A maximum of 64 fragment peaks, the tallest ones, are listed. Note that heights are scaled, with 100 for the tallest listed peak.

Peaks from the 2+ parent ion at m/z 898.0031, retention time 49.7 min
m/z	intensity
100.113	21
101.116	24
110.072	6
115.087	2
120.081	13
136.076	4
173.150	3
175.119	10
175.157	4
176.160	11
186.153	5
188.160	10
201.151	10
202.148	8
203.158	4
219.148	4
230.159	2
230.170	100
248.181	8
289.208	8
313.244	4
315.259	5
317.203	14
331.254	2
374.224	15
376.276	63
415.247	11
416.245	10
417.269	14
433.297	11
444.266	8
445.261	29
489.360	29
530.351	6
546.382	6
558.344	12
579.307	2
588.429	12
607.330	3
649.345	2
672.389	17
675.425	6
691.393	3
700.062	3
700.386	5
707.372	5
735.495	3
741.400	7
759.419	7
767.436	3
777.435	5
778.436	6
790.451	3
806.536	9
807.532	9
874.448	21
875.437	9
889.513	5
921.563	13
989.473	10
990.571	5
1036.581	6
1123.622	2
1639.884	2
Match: [TMT6plex]-SGALNSN[Deamidated]DAFVLK[TMT6plex]
Match probability: 99%
Monoisotopic mass: 1793.9929 Da | Intensity explained: 59% | Species: Mus musculus | Precursor neutral mass: 1793.992 Da
Annotated peaks: 120.08: immonium F, 230.17: intact tag, 289.21: a1, 317.20: b1, 374.22: b2, 376.28: y1, 417.27: a3, 445.26: b3, 489.36: y2, 530.35: a4, 558.34: b4, 588.43: y3, 672.39: b5, 735.50: y4, 759.42: b6, 806.54: y5, 874.45: b7, 921.56: y6, 989.47: b8, 1036.58: y7, 1123.62: y8

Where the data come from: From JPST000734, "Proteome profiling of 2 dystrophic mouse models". Origin (species): Mus musculus. Sample conditions: strain: C57BL/6 background; material: tibialis anterior muscle; health: mixed: healthy and Duchenne muscular dystrophy models; multiplexed genotypes: wild type, mdx, mdx52 (3 mice each); fraction: IEF fraction 15. The digestion used trypsin. The fragmentation method was HCD, and the measurements were made on Q Exactive.